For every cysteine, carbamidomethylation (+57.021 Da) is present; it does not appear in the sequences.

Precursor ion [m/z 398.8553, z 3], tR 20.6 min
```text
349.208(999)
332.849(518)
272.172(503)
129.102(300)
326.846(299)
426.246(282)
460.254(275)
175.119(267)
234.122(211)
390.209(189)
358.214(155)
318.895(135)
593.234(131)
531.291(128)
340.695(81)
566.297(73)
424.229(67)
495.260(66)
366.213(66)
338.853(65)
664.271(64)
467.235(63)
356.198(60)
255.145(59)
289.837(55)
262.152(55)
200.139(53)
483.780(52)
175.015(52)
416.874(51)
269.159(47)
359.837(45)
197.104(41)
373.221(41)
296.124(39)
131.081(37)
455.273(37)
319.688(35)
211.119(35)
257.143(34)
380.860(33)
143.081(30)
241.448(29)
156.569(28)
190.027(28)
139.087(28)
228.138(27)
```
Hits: {"KAS[Phospho]PEAASTPR": 0.99}
Formula: C46H80N15O20P
Calculated mass: 1193.5442 Da
Species: Homo sapiens
Observed mass: 1193.544 Da
Residues the ladder does not order: K1-A2, S3-E5
Matched peaks: y2+ = 272.172, y4+ = 460.254, y1+ = 175.119, b5+ = 593.234, y5+ = 531.291, b6-H3PO4+ = 566.297, b5-H3PO4+ = 495.260, b4-H3PO4+ = 366.213, b6+ = 664.271, y3-NH3+ = 356.198, y2-NH3+ = 255.145, b2+ = 200.139, b3-H3PO4+ = 269.159, y3+ = 373.221, y5-H2O++ = 257.143

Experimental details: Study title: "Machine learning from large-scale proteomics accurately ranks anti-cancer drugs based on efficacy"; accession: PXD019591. This sample is of Homo sapiens origin. Experimental condition: material: cancer cell line. Enzymatic digestion was performed using trypsin. The instrument used was Q Exactive Plus.